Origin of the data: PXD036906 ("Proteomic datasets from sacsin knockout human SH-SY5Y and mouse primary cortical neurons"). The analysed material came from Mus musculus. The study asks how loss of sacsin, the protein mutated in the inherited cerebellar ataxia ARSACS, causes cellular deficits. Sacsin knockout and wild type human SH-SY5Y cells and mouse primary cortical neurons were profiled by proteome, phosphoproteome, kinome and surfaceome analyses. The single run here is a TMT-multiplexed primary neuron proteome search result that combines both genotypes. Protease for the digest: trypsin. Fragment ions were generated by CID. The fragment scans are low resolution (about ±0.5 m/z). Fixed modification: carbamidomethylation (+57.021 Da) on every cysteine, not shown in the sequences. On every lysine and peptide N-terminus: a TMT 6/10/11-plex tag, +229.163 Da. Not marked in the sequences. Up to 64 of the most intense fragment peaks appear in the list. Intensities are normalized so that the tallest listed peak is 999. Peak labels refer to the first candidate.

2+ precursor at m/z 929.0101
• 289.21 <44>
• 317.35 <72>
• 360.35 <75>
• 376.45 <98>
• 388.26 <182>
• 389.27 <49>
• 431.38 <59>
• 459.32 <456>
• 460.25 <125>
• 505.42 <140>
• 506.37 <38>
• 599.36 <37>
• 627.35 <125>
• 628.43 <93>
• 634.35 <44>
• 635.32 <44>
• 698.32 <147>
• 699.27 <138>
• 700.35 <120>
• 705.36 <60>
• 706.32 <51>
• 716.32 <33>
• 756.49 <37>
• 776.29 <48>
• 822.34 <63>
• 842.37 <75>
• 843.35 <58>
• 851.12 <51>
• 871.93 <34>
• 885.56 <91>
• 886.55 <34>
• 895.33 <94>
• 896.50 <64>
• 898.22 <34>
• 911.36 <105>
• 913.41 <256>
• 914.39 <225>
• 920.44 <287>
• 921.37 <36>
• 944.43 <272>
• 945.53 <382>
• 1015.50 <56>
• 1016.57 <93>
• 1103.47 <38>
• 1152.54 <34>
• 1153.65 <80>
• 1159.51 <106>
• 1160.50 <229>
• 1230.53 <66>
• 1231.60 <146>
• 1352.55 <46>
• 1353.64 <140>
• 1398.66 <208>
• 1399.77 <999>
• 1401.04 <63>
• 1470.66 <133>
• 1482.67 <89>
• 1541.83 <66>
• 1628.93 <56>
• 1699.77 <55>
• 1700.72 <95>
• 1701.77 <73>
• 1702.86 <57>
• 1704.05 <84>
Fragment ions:
a1 289.21
b1 317.35
a2 360.35
y1 376.45
b2 388.26
b2 13C 389.27
a3 431.38
b3 459.32
b3 13C 460.25
y2 505.42
y2 13C 506.37
a5 599.36
b5 627.35
y3 634.35
b6 698.32
y4 705.36
y5 776.29
b8 842.37
b9-H2O 895.33
b9-H2O 13C 896.50
b9 913.41
y7 944.43
y8 1015.50
b12 1152.54
y10 1159.51
y11 1230.53
b14 1352.55
y13 1398.66
Likeliest peptide: SAAPAAGSAPAAAEEK (99%)
Modifications: only the fixed ones; Formula: C74[13C]8H135N19[15N]2O27; Monoisotopic mass: 1856.0045 Da; Mass error: +0.6 ppm; Backbone bonds with an ion: 12 of 15; Observed mass: 1856.006 Da; Specificity: one end was not made by the enzyme